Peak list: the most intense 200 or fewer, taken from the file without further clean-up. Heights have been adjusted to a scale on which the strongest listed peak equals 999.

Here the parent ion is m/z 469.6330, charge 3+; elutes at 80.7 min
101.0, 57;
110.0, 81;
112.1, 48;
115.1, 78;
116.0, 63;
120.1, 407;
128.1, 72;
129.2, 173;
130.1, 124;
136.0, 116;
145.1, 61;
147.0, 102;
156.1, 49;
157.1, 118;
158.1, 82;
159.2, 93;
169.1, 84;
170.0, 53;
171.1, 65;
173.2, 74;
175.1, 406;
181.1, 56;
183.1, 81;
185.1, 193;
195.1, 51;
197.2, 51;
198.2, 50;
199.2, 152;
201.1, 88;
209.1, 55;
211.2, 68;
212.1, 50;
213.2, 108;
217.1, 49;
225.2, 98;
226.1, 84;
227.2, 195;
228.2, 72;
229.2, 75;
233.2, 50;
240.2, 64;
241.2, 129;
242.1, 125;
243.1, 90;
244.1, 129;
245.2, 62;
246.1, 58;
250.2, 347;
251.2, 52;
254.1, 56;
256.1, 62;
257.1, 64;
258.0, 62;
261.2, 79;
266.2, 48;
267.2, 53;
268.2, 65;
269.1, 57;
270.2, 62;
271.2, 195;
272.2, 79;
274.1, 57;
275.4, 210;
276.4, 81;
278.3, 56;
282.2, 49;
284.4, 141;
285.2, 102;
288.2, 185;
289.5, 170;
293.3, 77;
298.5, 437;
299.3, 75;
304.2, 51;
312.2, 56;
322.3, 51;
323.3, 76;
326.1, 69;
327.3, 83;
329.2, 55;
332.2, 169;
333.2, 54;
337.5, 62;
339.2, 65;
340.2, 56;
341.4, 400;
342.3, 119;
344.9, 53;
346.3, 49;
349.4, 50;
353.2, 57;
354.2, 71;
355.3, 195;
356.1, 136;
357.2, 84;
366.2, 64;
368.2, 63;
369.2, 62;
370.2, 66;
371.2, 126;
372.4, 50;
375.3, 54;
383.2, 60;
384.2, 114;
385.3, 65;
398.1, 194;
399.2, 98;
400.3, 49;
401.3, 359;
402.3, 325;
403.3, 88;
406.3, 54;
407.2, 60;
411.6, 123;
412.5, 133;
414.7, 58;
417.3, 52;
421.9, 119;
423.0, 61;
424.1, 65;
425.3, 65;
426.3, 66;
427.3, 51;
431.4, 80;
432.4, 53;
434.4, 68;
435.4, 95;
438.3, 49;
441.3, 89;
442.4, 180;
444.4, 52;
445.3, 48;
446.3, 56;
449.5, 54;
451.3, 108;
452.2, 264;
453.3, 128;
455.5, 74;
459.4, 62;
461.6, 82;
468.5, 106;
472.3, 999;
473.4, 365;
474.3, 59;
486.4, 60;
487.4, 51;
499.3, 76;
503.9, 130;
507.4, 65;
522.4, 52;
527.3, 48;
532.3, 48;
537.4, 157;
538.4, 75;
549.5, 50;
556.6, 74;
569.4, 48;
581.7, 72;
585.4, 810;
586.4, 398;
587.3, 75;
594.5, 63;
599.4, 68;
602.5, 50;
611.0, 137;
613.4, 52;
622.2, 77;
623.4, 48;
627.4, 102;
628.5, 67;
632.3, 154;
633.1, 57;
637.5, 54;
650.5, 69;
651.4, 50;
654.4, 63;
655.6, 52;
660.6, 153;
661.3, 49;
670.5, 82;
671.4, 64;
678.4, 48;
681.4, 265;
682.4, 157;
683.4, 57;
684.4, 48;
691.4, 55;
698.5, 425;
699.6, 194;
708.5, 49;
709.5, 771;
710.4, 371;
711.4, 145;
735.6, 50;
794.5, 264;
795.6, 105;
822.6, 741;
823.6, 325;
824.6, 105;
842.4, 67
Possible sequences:
  SGTRPPLLLALLR (confidence 99%)
Mods: none
Molecular formula: C64H115N19O16
Calculated monoisotopic mass: 1405.8769 Da
Explained intensity: 33%
Bond coverage: 9 of 12
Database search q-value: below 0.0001
Protein: Non-specific serine/threonine protein kinase (TGME49_268370, S8F440)
Residues: 2350-2362
Species: Toxoplasma gondii
Neutral mass: 1405.877 Da
Stretches of unproven order: G2-P5
Assigned peaks:
| m/z | ion |
|---|---|
| 175.1 | y1 |
| 250.2 | b5++ |
| 271.2 | y2-NH3 |
| 288.2 | y2 |
| 298.5 | b6++ |
| 355.3 | b7++ |
| 384.2 | b4-H2O |
| 401.3 | y3 |
| 472.3 | y4 |
| 473.4 | y4 isotope |
| 499.3 | b5 |
| 585.4 | y5 |
| 586.4 | y5 isotope |
| 660.6 | y12++ |
| 698.5 | y6 |
| 699.6 | y6 isotope |
| 709.5 | b7 |
| 710.4 | b7 isotope |
| 822.6 | b8 |
| 823.6 | b8 isotope |

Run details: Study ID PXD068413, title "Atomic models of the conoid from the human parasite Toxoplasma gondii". In terms of species, the sample is from Toxoplasma gondii. The digesting enzyme was trypsin. Analysis was carried out on Orbitrap Eclipse. Fragments were measured at unit resolution, so match them within 0.5 m/z.